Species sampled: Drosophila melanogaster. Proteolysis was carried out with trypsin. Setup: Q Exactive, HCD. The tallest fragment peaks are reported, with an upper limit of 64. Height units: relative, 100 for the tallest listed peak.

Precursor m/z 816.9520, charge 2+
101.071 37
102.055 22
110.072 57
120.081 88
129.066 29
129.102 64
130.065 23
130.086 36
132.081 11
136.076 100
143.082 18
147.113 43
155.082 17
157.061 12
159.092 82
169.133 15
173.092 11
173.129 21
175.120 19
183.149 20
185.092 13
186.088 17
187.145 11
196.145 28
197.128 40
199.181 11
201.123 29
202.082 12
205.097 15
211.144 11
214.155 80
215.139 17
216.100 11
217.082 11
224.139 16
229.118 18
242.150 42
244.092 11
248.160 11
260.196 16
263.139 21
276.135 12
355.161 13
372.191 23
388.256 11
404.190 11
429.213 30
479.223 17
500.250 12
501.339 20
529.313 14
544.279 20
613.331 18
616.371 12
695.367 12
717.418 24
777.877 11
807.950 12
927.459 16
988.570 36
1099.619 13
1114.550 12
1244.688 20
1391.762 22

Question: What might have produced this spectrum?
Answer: QIFGAQGTITDLQLK (confidence 0.99)

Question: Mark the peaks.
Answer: y1 at 147.113, y2 at 260.196, y3 at 388.256, y4 at 501.339, y5 at 616.371, y6 at 717.418, y9 at 988.570, y12 at 1244.688, y13 at 1391.762, b2 at 242.150, y1-18 at 129.102, y1-17 at 130.086, b2-18 at 224.139, b3-17 at 372.191, b4-17 at 429.213, b5-17 at 500.250, b11-18 at 1114.550, a1 at 101.071, a2 at 214.155, prec-18^2+ at 807.950, internal FGA at 276.135, internal FGAQ at 404.190, Imm-F at 120.081

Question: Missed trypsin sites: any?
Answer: The peptide contains none.

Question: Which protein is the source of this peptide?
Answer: RRM domain-containing protein (Dmel\CG3335, Q9VT19), residues 20 to 34 (shared; other genes: 1).

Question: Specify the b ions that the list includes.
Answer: b2.

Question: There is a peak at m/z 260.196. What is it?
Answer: The identity of the m/z 260.196 peak is y2: the last 2 residues (LK), charge 1+.